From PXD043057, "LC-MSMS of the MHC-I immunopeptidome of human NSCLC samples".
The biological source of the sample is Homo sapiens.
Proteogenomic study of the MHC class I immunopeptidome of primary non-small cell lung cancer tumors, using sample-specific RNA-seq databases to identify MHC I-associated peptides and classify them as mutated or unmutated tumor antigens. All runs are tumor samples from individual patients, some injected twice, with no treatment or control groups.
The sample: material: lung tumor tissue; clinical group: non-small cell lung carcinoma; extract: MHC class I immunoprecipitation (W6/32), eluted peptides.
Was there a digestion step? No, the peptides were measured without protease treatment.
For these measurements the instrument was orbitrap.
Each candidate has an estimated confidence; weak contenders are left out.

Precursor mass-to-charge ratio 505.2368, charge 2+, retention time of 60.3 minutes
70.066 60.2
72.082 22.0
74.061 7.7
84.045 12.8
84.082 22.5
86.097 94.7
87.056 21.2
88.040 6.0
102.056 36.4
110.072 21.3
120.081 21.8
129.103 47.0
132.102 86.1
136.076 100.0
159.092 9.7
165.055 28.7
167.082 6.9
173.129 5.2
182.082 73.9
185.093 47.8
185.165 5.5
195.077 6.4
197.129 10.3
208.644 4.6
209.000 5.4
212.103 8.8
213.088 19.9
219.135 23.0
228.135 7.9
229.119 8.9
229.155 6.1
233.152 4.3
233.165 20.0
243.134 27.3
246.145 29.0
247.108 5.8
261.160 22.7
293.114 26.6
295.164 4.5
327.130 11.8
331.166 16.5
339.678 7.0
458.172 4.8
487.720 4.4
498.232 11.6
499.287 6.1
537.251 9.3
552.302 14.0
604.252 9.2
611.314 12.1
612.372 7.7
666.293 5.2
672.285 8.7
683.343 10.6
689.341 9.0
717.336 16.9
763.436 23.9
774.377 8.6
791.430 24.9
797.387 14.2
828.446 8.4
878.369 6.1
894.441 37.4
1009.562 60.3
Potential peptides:
1) DPNMKYEL (0.99)
PTMs: none
Elemental formula: C44H68N10O15S
Mass error: +0.4 ppm
Explained intensity: 52%
Bond coverage: 5 of 7
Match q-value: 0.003
Precursor neutral mass: 1008.459 Da
Order not fixed by the main ion series: K5-E7
Matched peaks:
70.066 60.2 <imm(P)>
72.082 22.0 <?>
74.061 7.7 <?>
84.045 12.8 <imm(E-H2O)>
84.082 22.5 <imm(K-NH3)>
86.097 94.7 <imm(L/I)>
87.056 21.2 <imm(N)>
88.040 6.0 <a1>
102.056 36.4 <imm(E)>
110.072 21.3 <?>
120.081 21.8 <?>
129.103 47.0 <?>
132.102 86.1 <y1>
136.076 100.0 <imm(Y)>
159.092 9.7 <?>
165.055 28.7 <?>
167.082 6.9 <?>
173.129 5.2 <?>
182.082 73.9 <?>
185.093 47.8 <a2>
185.165 5.5 <?>
195.077 6.4 <b2-H2O>
197.129 10.3 <?>
208.644 4.6 <?>
209.000 5.4 <?>
212.103 8.8 <int. PN>
213.088 19.9 <b2>
219.135 23.0 <?>
228.135 7.9 <?>
229.119 8.9 <?>
229.155 6.1 <?>
233.152 4.3 <?>
233.165 20.0 <?>
243.134 27.3 <y2-H2O>
246.145 29.0 <?>
247.108 5.8 <?>
261.160 22.7 <?>
293.114 26.6 <int. YE>
295.164 4.5 <?>
327.130 11.8 <b3>
331.166 16.5 <?>
339.678 7.0 <?>
458.172 4.8 <b4>
487.720 4.4 <?>
498.232 11.6 <?>
499.287 6.1 <?>
537.251 9.3 <int. NMKY>
552.302 14.0 <y4>
604.252 9.2 <?>
611.314 12.1 <?>
612.372 7.7 <?>
666.293 5.2 <?>
672.285 8.7 <?>
683.343 10.6 <y5>
689.341 9.0 <?>
717.336 16.9 <?>
763.436 23.9 <?>
774.377 8.6 <?>
791.430 24.9 <?>
797.387 14.2 <y6>
828.446 8.4 <?>
878.369 6.1 <b7>
894.441 37.4 <y7>
1009.562 60.3 <?>